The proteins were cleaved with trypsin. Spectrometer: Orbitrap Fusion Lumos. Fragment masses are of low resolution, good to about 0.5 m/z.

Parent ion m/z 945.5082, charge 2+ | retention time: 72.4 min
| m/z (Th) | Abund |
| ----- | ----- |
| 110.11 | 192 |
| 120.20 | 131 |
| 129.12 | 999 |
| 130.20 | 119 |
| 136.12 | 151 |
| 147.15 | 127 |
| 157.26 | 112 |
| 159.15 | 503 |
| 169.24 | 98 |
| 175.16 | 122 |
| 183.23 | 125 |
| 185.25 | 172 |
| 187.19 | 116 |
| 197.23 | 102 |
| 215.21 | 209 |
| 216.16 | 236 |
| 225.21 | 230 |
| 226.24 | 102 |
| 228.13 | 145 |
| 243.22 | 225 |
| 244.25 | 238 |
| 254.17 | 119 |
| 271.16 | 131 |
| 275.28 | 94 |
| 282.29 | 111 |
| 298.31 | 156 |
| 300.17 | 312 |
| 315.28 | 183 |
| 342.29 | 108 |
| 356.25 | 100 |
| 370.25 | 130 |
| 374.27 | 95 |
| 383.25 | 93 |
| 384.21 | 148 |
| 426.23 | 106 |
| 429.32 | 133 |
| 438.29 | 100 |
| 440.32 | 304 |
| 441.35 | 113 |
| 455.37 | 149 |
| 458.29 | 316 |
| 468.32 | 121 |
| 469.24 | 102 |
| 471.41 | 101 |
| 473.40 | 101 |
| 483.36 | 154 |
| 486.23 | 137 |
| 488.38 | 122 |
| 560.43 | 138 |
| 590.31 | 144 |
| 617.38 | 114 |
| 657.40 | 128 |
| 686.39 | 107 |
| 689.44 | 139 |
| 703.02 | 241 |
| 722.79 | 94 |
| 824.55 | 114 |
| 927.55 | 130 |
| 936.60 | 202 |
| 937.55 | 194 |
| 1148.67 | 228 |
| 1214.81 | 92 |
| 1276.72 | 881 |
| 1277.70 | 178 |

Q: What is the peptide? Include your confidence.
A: ELGWKPLETFESGIRK
Confidence: firm
Other candidates: none close

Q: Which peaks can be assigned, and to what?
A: imm F (120.20) | y_1-H2O+ (129.12) | y_1+ (147.15) | imm W (159.15) | a_2+ (215.21) | b_2-H2O+ (225.21) | b_2+ (243.22) | b_3-H2O+ (282.29) | b_3+ (300.17) | y_4-H2O+ (455.37) | a_4+ (458.29) | b_4-H2O+ (468.32) | y_4+ (473.40) | b_4+ (486.23) | y_5+ (560.43) | y_10++ (590.31) | y_6+ (689.44) | y_12++ (703.02) | b_7+ (824.55) | y_11+ (1276.72) | y_11+ M+1 (1277.70)

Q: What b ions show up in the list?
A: b2, b3, b4 and b7.

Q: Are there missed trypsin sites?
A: Cleavage did not occur after R15; the total is 1.